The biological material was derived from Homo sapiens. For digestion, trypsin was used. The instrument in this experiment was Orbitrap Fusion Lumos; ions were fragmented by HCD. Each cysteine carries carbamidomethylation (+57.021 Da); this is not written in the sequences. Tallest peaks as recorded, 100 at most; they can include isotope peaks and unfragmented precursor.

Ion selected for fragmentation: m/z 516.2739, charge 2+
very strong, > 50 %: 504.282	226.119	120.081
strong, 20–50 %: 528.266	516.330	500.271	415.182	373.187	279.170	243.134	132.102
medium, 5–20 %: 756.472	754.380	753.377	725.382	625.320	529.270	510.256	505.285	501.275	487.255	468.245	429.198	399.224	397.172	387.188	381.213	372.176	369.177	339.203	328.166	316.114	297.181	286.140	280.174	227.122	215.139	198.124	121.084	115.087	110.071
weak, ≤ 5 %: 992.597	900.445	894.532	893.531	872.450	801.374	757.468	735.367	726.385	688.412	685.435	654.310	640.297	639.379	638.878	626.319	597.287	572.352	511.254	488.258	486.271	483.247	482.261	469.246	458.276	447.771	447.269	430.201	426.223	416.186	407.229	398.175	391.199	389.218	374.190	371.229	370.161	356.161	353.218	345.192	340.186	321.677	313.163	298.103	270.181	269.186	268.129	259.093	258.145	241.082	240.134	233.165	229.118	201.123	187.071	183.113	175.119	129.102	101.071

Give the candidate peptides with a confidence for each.
IEEGVPQFL (confident, 99%)

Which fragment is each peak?
132.102 is y1, 279.170 is y2, 407.229 is y3, 504.282 is y4, 243.134 is b2, 372.176 is b3, 429.198 is b4, 528.266 is b5, 625.320 is b6, 753.377 is b7, 900.445 is b8, 389.218 is y3-H2O, 486.271 is y4-H2O, 487.255 is y4-NH3, 510.256 is b5-H2O, 735.367 is b7-H2O, 215.139 is a2, 500.271 is a5, 725.382 is a7, 872.450 is a8, 187.071 is EG internal, 198.124 is PQ-CO internal, 226.119 is PQ internal, 241.082 is EE-H2O internal, 259.093 is EE internal, 268.129 is EGV-H2O internal, 286.140 is EGV internal, 298.103 is EEG-H2O internal, 316.114 is EEG internal, 373.187 is PQF internal, 415.182 is EEGV internal, 101.071 is imm Q, 120.081 is imm F, 121.084 is imm F M+1, 227.122 is PQ internal M+1, 280.174 is y2 M+1, 374.190 is PQF internal M+1, 416.186 is EEGV internal M+1, 430.201 is b4 M+1, 488.258 is y4-NH3 M+1, 501.275 is a5 M+1, 505.285 is y4 M+1, 511.254 is b5-H2O M+1, 529.270 is b5 M+1, 626.319 is b6 M+1, 726.385 is a7 M+1, 754.380 is b7 M+1

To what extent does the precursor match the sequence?
A theoretical m/z of 516.2740 puts the error at -0.3 ppm.

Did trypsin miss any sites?
None present.

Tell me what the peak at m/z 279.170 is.
The ion y2 accounts for m/z 279.170: the last 2 residues (FL), charge 1+.

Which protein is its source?
Collagen alpha-3(VI) chain (COL6A3, P12111), residues 1332 to 1340.